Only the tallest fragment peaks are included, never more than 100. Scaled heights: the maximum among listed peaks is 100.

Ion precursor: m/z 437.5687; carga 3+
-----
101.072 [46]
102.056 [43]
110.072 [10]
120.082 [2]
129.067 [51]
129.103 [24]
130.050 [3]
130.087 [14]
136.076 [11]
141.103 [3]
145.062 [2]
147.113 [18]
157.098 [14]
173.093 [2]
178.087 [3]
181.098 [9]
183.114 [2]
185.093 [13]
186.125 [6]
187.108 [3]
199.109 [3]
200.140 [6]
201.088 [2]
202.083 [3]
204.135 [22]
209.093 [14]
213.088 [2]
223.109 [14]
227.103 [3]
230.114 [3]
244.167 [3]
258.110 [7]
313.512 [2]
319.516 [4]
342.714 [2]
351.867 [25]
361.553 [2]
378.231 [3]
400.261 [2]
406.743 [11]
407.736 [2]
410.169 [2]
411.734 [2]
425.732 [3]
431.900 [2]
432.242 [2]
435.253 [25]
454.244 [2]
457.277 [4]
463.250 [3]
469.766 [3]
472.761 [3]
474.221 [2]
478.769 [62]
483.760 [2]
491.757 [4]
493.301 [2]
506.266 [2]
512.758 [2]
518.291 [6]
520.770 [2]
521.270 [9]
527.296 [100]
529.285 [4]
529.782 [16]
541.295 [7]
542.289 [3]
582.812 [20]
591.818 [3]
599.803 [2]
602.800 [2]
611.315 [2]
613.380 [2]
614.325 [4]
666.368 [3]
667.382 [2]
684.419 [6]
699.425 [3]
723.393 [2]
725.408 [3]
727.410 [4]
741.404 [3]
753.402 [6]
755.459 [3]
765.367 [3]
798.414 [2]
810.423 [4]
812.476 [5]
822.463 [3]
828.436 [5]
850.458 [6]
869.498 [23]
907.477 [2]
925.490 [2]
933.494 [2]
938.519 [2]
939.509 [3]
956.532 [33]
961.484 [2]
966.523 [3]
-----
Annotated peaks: 147.11 y_1 +K, 204.14 y_2 +G, 400.26 y_4 +PV, 457.28 y_5 +G, 613.38 y_6 +R, 684.42 y_7 +A, 342.71 y_7(2+), 755.46 y_8 +A, 378.23 y_8(2+), 812.48 y_9 +G, 406.74 y_9(2+), 869.50 y_10 +G, 435.25 y_10(2+), 956.53 y_11 +S, 478.77 y_11(2+), 527.30 y_12(2+) +P, 351.87 y_12(3+), 591.82 y_13(2+) +E, 129.07 b_2 +GA, 258.11 b_3 +E, 129.10 y_1-H2O, 130.09 y_1-NH3, 186.13 y_2-H2O, 187.11 y_2-NH3, 938.52 y_11-H2O, 939.51 y_11-NH3, 469.77 y_11-H2O(2+), 518.29 y_12-H2O(2+), 582.81 y_13-H2O(2+), 101.07 a_2, 230.11 a_3, 145.06 int(SG), 157.10 int(VG), 173.09 int(AE-CO), 185.09 int(PS), 199.11 int(EP-CO), 201.09 int(AE), 202.08 int(SGG), 209.09 int(EP-H2O), 227.10 int(EP), 102.06 imm E
Shortlist:
1) GAEPSGGAARGPVGK	0.99
PTMs: none
Molecular formula: C54H91N19O19
Share of listed intensity explained: 74%
Bonds covered: 12 of 14
Order not fixed by the main ion series: G1-A2, P12-V13

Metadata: Species sampled: Homo sapiens. The digesting enzyme was trypsin. Fragmentation method: HCD.